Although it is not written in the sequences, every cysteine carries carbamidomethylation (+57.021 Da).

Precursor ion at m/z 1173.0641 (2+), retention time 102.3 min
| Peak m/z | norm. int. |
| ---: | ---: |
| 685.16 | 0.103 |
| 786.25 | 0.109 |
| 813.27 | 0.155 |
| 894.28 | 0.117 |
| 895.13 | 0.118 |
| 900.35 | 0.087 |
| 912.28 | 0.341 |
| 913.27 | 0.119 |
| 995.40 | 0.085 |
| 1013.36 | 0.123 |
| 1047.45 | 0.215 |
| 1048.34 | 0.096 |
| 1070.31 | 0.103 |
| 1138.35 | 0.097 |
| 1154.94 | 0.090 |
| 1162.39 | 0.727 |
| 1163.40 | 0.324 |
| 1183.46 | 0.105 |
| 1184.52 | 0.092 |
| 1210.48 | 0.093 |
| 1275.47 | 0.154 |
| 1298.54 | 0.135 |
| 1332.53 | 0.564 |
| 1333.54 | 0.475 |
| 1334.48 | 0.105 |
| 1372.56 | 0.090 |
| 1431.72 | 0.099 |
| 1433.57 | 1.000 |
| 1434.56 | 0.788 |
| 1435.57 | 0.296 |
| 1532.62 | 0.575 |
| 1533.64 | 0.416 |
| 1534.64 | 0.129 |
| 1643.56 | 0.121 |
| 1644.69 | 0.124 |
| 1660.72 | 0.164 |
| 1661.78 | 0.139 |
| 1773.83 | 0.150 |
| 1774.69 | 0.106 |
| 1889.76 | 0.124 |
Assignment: AGAGEADLQVTGIDFNDYTFLK
Probability: 0.90
Mods: none; Formula: C105H157N25O36; Error: -3.7 ppm; Backbone bonds with an ion: 10 of 21; Neutral mass: 2344.114 Da; Stretches of unproven order: A1-D7, D17-K22
Annotation: 685.16: b8, 786.25: y6, 813.27: b9, 894.28: b10-H2O, 900.35: y7, 912.28: b10, 913.27: b10+i, 995.40: b11-H2O, 1013.36: b11, 1047.45: y8, 1048.34: y8+i, 1070.31: b12, 1162.39: y9, 1163.40: y9+i, 1183.46: b13, 1184.52: b13+i, 1275.47: y10, 1298.54: b14, 1332.53: y11, 1333.54: y11+i, 1433.57: y12, 1434.56: y12+i, 1532.62: y13, 1533.64: y13+i, 1660.72: y14, 1661.78: y14+i, 1773.83: y15, 1774.69: y15+i

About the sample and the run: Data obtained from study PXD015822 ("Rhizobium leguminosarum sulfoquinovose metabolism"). This sample is of Rhizobium cf. leguminosarum origin. The sample: material: whole cell lysate; treatment: sulfoquinovose. The protease here was trypsin. Note that the data were acquired on LTQ Orbitrap Elite with CID fragmentation. Fragment m/z values are accurate only to about 0.5.